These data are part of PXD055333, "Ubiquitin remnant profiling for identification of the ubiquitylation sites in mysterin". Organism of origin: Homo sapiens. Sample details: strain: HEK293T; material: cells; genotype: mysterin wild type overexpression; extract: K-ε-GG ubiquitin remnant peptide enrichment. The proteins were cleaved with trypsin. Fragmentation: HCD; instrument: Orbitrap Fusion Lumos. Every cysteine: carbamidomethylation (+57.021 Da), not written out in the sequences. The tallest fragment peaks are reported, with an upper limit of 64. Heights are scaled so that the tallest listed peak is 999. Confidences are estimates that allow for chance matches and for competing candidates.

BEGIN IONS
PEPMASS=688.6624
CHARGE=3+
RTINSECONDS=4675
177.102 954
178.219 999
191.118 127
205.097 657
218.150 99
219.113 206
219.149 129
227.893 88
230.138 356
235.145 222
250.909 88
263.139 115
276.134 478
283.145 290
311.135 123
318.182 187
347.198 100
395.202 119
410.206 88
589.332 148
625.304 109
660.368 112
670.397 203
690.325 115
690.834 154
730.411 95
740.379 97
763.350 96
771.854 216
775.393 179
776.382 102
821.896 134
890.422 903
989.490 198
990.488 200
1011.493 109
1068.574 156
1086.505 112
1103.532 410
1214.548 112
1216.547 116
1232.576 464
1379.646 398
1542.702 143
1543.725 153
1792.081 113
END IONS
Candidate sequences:
1) GFAFVYFENVDDAK[GG]EAK (confidence 99%)
Elemental formula: C95H134N22O30
Monoisotopic mass: 2062.9636 Da
Share of listed intensity explained: 63%
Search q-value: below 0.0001
Source protein: Transformer-2 protein homolog beta (TRA2B, P62995)
Protein positions: 160-176
Organism: Homo sapiens
Neutral mass: 2062.965 Da
Identified fragments:
177.102  a2
191.118  internal FA-CO
205.097  b2
218.150  y2
219.113  internal FA
235.145  internal VY-CO
263.139  internal VY
276.134  b3
318.182  internal AFV
410.206  internal FVY
589.332  y4
660.368  y5
690.325  y11^2
763.350  y12-NH3^2
771.854  y12^2
775.393  y6
890.422  y7
989.490  y8
990.488  y8+i
1086.505  y9-NH3
1103.532  y9
1232.576  y10
1379.646  y11
1542.702  y12